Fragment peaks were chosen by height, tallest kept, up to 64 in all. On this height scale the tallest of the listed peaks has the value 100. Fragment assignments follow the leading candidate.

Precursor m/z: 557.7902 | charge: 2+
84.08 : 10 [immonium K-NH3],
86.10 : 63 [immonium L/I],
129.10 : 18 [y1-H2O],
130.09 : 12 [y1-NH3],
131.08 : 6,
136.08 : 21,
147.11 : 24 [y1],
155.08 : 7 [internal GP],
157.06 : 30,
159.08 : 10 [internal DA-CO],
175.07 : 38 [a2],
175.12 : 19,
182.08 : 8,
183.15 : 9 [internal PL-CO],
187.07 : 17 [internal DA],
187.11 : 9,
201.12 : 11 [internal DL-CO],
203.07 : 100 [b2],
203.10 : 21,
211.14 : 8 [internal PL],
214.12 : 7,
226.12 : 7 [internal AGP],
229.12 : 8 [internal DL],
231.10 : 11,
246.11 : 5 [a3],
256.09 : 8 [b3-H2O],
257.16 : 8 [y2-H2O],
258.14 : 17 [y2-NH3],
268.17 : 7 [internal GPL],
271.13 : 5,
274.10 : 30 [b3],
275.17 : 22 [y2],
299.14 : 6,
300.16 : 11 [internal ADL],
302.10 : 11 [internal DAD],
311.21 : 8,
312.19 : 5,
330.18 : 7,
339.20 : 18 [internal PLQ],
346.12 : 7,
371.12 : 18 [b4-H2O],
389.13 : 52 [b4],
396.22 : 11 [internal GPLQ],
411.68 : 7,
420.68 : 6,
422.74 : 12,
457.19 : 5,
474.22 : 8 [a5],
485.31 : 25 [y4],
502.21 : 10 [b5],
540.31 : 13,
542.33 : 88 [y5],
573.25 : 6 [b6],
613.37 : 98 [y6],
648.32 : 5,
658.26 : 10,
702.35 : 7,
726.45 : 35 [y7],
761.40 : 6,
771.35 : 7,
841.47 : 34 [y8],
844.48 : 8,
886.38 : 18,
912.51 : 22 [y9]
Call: SDADLAGPLQK (99%)
Elemental formula: C47H79N13O18
Theoretical neutral mass: 1113.5666 Da
Error: -0.7 ppm
Backbone bonds with an ion: 8 of 10
Source protein: Condensin complex subunit 1 (NCAPD2, Q15021)
Position in protein: 442-452
Taxon: Homo sapiens
Neutral mass: 1113.566 Da

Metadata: Sample from Homo sapiens. Conditions of this sample: run type: fraction series; strain: Hep3B; material: cells; health: hepatocellular carcinoma; method: Q Exactive, data-dependent LC-MS/MS; fraction: fraction 19. The fragments were produced by HCD.